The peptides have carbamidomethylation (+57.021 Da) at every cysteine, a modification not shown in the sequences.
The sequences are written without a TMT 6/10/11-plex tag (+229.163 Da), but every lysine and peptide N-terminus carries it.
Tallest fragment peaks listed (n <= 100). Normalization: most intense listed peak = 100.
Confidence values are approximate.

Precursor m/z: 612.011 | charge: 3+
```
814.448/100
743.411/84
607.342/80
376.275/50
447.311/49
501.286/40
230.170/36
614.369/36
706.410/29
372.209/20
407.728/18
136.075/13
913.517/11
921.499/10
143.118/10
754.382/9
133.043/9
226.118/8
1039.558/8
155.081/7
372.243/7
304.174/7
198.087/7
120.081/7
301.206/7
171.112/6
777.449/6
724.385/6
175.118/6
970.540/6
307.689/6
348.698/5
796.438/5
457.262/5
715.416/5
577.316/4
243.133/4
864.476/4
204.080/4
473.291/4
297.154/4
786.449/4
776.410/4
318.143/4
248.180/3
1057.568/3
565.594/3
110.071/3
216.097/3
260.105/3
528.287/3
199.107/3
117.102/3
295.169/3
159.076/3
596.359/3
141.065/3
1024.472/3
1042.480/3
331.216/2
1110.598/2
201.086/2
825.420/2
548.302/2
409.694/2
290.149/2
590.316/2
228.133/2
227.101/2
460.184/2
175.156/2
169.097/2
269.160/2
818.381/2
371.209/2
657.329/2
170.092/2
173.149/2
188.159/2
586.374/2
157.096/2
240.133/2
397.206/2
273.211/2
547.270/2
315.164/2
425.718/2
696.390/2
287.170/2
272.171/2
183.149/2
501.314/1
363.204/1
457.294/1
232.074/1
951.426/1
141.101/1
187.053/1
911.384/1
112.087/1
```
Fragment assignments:
376.275: y1
447.311: y2
607.342: y3
304.174: y3^2
706.410: y4
777.449: y5
864.476: y6
921.499: y7
301.206: b1
372.243: b2
501.286: b3
614.369: b4
743.411: b5
814.448: b6
913.517: b7
970.540: b8
1057.568: b9
590.316: y3-NH3
596.359: b4-H2O
796.438: b6-H2O
1039.558: b9-H2O
1110.598: b10-H2O
273.211: a1
473.291: a3
586.374: a4
715.416: a5
786.449: a6
141.065: SA-H2O internal
143.118: AV-CO internal
157.096: VG internal
159.076: SA internal
171.112: AV internal
198.087: GSA-H2O internal
201.086: AE internal
204.080: CA-CO internal
216.097: GSA internal
228.133: AVG internal
232.074: CA internal
243.133: EL internal
260.105: VC internal
315.164: AVGS internal
133.043: imm(C(cam))
230.170: tag ion
Putative IDs:
  AAELEAVGSAVCAK (0.99)
Modified residues: only the fixed ones
Molecular formula: C73[13C]8H138N18[15N]2O25S
Theoretical neutral mass: 1833.0072 Da
Share of listed intensity explained: 76%
Source protein: CBS domain-containing protein (CHLRE_12g528000v5, A8J5B8)
Location: 98-111
Organism: Chlamydomonas reinhardtii
Observed mass: 1833.011 Da
Order not shown by the fragments: none

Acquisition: The analysed material came from Chlamydomonas reinhardtii. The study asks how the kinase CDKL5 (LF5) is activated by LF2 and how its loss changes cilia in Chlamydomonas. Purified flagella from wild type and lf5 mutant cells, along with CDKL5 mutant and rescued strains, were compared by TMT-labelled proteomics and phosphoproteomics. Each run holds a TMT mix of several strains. The enzyme used for digestion was trypsin. MS/MS fragmentation: HCD.